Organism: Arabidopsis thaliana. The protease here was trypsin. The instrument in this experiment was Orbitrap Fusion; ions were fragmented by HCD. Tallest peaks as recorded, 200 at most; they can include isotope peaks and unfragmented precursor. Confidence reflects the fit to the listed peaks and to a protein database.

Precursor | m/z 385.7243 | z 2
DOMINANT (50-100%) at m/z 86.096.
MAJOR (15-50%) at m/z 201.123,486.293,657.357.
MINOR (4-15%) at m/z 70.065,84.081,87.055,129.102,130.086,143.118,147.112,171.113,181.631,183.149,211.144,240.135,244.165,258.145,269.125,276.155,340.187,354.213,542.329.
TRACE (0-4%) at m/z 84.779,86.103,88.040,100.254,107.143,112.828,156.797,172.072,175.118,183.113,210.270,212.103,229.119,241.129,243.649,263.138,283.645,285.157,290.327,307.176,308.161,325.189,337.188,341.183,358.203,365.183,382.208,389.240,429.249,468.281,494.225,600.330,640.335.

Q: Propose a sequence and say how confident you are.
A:
- IGNPLEK [near certain, 99%]

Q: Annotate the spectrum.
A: 86.096 is imm L/I, 486.293 is y4, 657.357 is y6, 276.155 is y2, 340.187 is internal-PLE, 70.065 is imm P, 183.149 is internal-PL-CO, 211.144 is internal-PL, 269.125 is internal-GNP, 171.113 is b2, 87.055 is imm N, 258.145 is y2-H2O, 147.112 is y1, 129.102 is y1-H2O, 84.081 is imm K-NH3, 354.213 is a4, 143.118 is a2, 130.086 is y1-NH3, 389.240 is y3, 600.330 is y5, 382.208 is b4, 325.189 is internal-NPL, 365.183 is b4-NH3, 212.103 is internal-NP, 172.072 is internal-GN, 640.335 is y6-NH3, 243.649 is y4++, 468.281 is y4-H2O, 285.157 is b3

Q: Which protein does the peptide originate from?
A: Aldehyde dehydrogenase family 7 member B4 (ALDH7B4, Q9SYG7), residues 329 to 335.

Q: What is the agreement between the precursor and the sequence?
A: Theory gives m/z 385.7240; the error is then +0.8 ppm.